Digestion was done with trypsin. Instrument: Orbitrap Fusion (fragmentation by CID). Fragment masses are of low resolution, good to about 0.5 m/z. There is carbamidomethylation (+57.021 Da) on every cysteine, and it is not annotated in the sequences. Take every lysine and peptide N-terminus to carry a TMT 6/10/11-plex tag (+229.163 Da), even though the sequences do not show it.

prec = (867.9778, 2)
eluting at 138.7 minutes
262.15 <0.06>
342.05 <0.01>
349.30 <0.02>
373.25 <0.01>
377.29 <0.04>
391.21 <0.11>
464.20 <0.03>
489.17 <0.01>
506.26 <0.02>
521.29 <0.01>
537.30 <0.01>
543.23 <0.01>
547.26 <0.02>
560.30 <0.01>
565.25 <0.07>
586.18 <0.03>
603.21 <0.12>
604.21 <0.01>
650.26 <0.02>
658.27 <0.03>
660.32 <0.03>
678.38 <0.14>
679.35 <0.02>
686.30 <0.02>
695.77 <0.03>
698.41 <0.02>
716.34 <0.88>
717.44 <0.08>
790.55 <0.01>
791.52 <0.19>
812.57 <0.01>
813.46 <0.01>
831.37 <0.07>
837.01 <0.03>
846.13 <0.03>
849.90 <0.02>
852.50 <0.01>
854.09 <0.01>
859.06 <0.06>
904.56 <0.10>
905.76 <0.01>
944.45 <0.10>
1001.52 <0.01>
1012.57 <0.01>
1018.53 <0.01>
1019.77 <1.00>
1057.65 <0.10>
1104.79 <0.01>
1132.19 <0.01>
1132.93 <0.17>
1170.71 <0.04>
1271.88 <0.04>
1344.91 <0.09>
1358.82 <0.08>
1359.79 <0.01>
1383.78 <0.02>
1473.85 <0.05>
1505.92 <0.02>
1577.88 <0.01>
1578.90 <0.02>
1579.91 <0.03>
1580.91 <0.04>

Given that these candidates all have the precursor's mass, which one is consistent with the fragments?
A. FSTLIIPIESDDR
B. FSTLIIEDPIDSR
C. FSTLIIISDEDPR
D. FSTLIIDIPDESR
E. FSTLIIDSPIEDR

D - FSTLIIDIPDESR.

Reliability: secure
Peak assignments: 262.15 y(2), 391.21 y(3), 506.26 y(4), 603.21 y(5), 716.34 y(6), 831.37 y(7), 944.45 y(8), 1057.65 y(9), 1170.71 y(10), 1271.88 y(11), 1358.82 y(12), 377.29 b(1), 464.20 b(2), 565.25 b(3), 678.38 b(4), 791.52 b(5), 904.56 b(6), 1019.77 b(7), 1344.91 b(10), 1473.85 b(11), 698.41 y(6)-H2O, 660.32 b(4)-H2O, 349.30 a(1), 859.06 p-H2O²⁺, 604.21 y(5) 13C, 679.35 b(4) 13C, 717.44 y(6) 13C, 905.76 b(6) 13C, 1359.79 y(12) 13C